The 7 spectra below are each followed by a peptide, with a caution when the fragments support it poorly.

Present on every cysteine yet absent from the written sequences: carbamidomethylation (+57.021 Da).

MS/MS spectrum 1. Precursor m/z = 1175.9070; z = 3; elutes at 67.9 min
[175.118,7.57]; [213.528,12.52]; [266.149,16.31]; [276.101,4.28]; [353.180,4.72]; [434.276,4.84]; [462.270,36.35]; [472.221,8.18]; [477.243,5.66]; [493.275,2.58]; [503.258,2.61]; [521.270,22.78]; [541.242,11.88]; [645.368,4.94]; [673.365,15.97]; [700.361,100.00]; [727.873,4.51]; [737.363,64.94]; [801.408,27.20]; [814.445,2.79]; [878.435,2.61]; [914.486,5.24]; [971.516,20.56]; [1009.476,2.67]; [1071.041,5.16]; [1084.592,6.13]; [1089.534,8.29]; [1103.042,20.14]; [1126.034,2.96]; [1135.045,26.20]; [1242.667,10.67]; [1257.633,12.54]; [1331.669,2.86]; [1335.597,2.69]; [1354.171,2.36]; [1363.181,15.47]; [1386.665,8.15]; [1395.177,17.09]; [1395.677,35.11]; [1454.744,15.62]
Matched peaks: {"y1+": 175.118, "int(PPA)": 266.149, "b3+": 276.101, "int(PPGT)": 353.180, "int(PPAPV)": 462.270, "b6-CH4SO+": 477.243, "int(PPGTPA)": 521.270, "b6+": 541.242, "b8-CH4SO+": 673.365, "y6+": 700.361, "y14++": 727.873, "b8+": 737.363, "y7+": 801.408, "y8+": 914.486, "y9+": 971.516, "y19++": 1009.476, "y10+": 1084.592, "b12+": 1089.534, "y22-H2O++": 1126.034, "y22++": 1135.045, "y12+": 1242.667, "b14+": 1257.633, "y28-NH3++": 1386.665, "y28++": 1395.177, "y28++ M+1": 1395.677, "y14+": 1454.744}
Proposed peptide: GAM(ox)PPAPVPPGTPAPPGPATMM(diox)PDGTLGLTPPTTER
Chance of being right: 20%
Alternatives: GAM(ox)PPAPVPPGTPAPPGPATM(diox)MPDGTLGLTPPTTER, probability 15%

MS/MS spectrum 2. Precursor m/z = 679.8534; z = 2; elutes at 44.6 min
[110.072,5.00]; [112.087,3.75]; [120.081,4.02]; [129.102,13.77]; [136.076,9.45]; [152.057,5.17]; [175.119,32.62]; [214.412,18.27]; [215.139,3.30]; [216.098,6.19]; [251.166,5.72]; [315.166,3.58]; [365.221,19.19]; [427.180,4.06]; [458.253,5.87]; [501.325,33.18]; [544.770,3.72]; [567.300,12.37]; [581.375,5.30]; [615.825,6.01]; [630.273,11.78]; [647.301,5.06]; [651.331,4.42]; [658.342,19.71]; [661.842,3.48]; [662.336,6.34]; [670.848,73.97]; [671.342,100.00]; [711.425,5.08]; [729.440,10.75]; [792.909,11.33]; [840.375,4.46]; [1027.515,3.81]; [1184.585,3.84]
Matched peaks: {"imm(R-NH3)": 112.087, "y1+": 175.119, "b2+": 216.098, "b3+": 315.166, "y6++": 365.221, "b4-NH3+": 427.180, "y8++": 458.253, "y4+": 501.325, "y11++": 615.825, "b6+": 630.273, "p-H2O++": 670.848, "p-NH3++": 671.342, "y6+": 729.440, "b8-H2O+": 840.375, "y9-NH3+": 1027.515, "b11+": 1184.585}
Proposed peptide: QSVEADIN(deam)GLRR
Chance of being right: 90%
Calculated mass: 1357.6950 Da

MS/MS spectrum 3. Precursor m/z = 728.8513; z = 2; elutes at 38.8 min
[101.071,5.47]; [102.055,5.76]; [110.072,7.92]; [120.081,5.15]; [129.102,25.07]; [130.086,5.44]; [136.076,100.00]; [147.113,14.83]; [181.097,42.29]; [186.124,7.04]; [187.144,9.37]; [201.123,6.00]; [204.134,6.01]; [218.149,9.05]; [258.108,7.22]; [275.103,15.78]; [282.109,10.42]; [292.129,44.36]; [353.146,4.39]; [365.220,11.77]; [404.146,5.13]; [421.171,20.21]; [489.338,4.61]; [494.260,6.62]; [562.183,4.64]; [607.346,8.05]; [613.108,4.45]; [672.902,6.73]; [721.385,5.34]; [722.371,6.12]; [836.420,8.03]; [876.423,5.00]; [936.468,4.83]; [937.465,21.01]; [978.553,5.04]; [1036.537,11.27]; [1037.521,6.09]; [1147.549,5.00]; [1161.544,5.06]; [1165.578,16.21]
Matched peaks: {"imm(Q)": 101.071, "imm(E)": 102.055, "imm(F)": 120.081, "y1-H2O+": 129.102, "y1-NH3+": 130.086, "imm(Y)": 136.076, "y1+": 147.113, "y2-NH3+": 201.123, "y2+": 218.149, "int(QE)": 258.108, "b2-NH3+": 275.103, "b2+": 292.129, "y3+": 365.220, "b3-NH3+": 404.146, "b3+": 421.171, "y4+": 494.260, "y5+": 607.346, "y6+": 722.371, "y7+": 836.420, "y8+": 937.465, "y9+": 1036.537, "y10-H2O+": 1147.549, "y10+": 1165.578}
Proposed peptide: YQEVTNN(deam)LEFAK
Chance of being right: 60%
Alternatives: YQEVTN(deam)NLEFAK, probability 40%

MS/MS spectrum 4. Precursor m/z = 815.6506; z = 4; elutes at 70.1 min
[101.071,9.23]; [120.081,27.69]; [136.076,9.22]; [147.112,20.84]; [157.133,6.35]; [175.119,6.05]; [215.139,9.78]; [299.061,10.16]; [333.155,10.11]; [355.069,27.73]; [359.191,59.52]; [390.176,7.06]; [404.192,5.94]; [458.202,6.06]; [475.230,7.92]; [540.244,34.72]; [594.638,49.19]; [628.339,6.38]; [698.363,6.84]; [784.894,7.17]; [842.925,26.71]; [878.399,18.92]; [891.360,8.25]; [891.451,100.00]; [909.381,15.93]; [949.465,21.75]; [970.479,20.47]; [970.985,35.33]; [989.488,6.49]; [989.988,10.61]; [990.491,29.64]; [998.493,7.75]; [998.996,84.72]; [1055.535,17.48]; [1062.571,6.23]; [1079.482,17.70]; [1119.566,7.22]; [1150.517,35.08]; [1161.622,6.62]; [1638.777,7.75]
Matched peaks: {"imm(Q)": 101.071, "imm(F)": 120.081, "y1+": 147.112, "b3+": 333.155, "y3+": 359.191, "b4+": 404.192, "b5-NH3+": 458.202, "b5+": 475.230, "y17+++": 594.638, "y16++": 842.925, "b9-H2O+": 891.360, "y17++": 891.451, "b9+": 909.381, "y19++": 970.479, "y19++ M+1": 970.985, "y20-H2O++": 989.988, "y20-NH3++": 990.491, "y20++": 998.996, "y21++": 1055.535, "b11+": 1079.482, "y23++": 1119.566, "b12+": 1150.517}
Proposed peptide: FGQAATM(ox)EGIGAIGGTPPAFNRPAPGAEFAPN(deam)K
Chance of being right: 90%
Calculated mass: 3258.5768 Da
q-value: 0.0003

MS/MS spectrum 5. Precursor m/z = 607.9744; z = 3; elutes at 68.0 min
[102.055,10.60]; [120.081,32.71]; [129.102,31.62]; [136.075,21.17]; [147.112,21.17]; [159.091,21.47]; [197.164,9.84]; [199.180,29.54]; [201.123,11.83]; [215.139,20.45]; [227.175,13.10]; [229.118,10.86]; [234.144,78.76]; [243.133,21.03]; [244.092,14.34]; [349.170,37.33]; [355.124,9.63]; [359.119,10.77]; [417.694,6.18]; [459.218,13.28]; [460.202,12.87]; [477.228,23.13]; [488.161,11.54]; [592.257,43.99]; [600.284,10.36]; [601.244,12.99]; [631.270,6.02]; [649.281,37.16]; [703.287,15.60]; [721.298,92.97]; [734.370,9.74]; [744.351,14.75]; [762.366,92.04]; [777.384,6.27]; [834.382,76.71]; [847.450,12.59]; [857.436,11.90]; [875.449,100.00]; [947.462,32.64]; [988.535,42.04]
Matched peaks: {"imm(E)": 102.055, "imm(F)": 120.081, "y1-H2O+": 129.102, "y1+": 147.112, "int(LL-CO)": 199.180, "int(DL-CO)": 201.123, "int(LE-CO)": 215.139, "int(LL)": 227.175, "int(DL)": 229.118, "y2+": 234.144, "int(LE)": 243.133, "int(DQ)": 244.092, "y3+": 349.170, "int(DQN(deam))": 359.119, "y7++": 417.694, "y4-H2O+": 459.218, "y4-NH3+": 460.202, "y4+": 477.228, "int(EDQN(deam))": 488.161, "y5+": 592.257, "b5-H2O+": 631.270, "b5+": 649.281, "y6-H2O+": 703.287, "y6+": 721.298, "a6+": 734.370, "b6-H2O+": 744.351, "b6+": 762.366, "y7+": 834.382, "a7+": 847.450, "b7-H2O+": 857.436, "b7+": 875.449, "y8+": 947.462, "b8+": 988.535}
Proposed peptide: KFEEDLLLLEDQN(deam)SK
Chance of being right: 98%
Calculated mass: 1820.9044 Da
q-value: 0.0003

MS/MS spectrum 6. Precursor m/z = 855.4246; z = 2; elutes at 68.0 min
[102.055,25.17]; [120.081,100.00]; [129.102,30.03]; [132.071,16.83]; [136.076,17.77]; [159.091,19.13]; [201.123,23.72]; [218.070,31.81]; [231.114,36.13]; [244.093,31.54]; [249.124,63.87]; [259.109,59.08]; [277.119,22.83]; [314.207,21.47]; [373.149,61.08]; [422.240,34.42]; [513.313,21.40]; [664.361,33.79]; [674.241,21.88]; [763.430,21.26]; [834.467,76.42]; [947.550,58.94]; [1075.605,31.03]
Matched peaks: {"a1+": 102.055, "imm(F)": 120.081, "y1-H2O+": 129.102, "int(NE)": 244.093, "a2+": 249.124, "b2-H2O+": 259.109, "b2+": 277.119, "b3-H2O+": 373.149, "y3+": 422.240, "y5+": 664.361, "b6-H2O+": 674.241, "y6+": 763.430, "y7+": 834.467, "y8+": 947.550, "y10+": 1075.605}
Proposed peptide: EFNEDGALAVLQ(deam)QFK
Chance of being right: 90%
Alternatives: EFNEDGALAVLQQ(deam)FK, probability 10%
Calculated mass: 1708.8308 Da
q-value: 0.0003

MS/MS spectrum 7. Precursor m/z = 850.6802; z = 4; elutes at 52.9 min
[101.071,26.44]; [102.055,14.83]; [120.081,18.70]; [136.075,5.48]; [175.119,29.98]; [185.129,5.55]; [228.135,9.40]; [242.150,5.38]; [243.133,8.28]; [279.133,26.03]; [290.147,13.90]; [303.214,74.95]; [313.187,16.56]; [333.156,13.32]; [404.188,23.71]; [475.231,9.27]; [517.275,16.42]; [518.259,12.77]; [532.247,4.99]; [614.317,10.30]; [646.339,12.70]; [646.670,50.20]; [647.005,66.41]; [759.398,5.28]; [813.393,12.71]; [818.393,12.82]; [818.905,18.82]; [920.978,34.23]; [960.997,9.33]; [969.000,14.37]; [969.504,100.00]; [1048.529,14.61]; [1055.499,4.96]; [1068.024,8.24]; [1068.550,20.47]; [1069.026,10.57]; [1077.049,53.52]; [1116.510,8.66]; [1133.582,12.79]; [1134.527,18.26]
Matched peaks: {"imm(Q)": 101.071, "imm(E)": 102.055, "imm(F)": 120.081, "y1+": 175.119, "int(AI)": 185.129, "int(GIG)": 228.135, "int(IGA)": 242.150, "y2+": 303.214, "b3+": 333.156, "b4+": 404.188, "b5+": 475.231, "y17+++": 614.317, "y18+++": 646.670, "y18+++ M+1": 647.005, "y17++": 920.978, "y18-NH3++": 960.997, "y18++": 969.504, "y20++": 1048.529, "y21++": 1077.049, "b12-H2O+": 1116.510, "y22++": 1133.582, "b12+": 1134.527}
Proposed peptide: FGQAATMEGIGAIGGTPPAFNRPAPGAEFAPN(deam)KR
Chance of being right: 85%
Calculated mass: 3398.6830 Da
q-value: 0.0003

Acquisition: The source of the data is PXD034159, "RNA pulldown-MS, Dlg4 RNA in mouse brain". The biological source of the sample is Mus musculus. The proteins underwent trypsin digestion. The experiment used Q Exactive HF as its mass spectrometer.